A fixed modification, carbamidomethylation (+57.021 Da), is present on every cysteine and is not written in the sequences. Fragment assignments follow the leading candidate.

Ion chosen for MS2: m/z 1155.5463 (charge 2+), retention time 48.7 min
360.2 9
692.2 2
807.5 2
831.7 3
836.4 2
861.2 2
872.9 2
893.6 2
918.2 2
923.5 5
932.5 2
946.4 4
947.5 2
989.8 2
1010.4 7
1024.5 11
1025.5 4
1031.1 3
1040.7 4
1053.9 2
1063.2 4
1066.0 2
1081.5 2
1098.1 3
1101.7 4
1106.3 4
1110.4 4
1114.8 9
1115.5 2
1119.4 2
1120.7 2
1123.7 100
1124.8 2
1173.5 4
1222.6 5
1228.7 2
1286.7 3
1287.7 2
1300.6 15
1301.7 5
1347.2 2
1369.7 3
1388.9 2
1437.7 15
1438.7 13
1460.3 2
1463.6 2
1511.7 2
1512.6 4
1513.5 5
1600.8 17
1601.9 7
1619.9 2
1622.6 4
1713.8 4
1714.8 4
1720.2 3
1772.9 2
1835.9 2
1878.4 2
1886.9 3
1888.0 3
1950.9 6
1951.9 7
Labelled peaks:
- y3, 360.2
- y7, 836.4
- y8, 923.5
- y9, 1024.5
- y11, 1300.6
- y12, 1437.7
- y13, 1600.8
- y14, 1713.8
- y17 2+, 1063.2
- b8, 1010.4
- b9, 1173.5
- b10, 1286.7
- b15, 1835.9
- b16, 1950.9
- b6-H2O, 692.2
- b11-H2O, 1369.7
- y9 M+1, 1025.5
- b10 M+1, 1287.7
- y11 M+1, 1301.7
- y12 M+1, 1438.7
- y13 M+1, 1601.9
- y14 M+1, 1714.8
- b16 M+1, 1951.9
Match: GQM[+15.9949]TYLYHYITSYVVDGQR
Posterior probability: 99%
Other contenders: nothing close
Modified residues: oxidation on M3
Formula: C104H152N26O32S
Error: -0.3 ppm
Explained intensity: 42%
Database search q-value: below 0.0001
Protein's organism: Homo sapiens
Measured neutral mass: 2309.078 Da

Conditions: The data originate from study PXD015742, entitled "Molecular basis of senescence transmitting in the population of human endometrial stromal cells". The origin of the sample is Homo sapiens. Experimental condition: strain: endometrial stromal cells from menstrual blood; material: conditioned medium (secretome); treatment: untreated (young control); medium: serum-free DMEM/F12, 16 h conditioning. The enzyme used for digestion was trypsin. The instrument was LTQ Orbitrap Velos. MS2 resolution: low (0.5 m/z tolerance).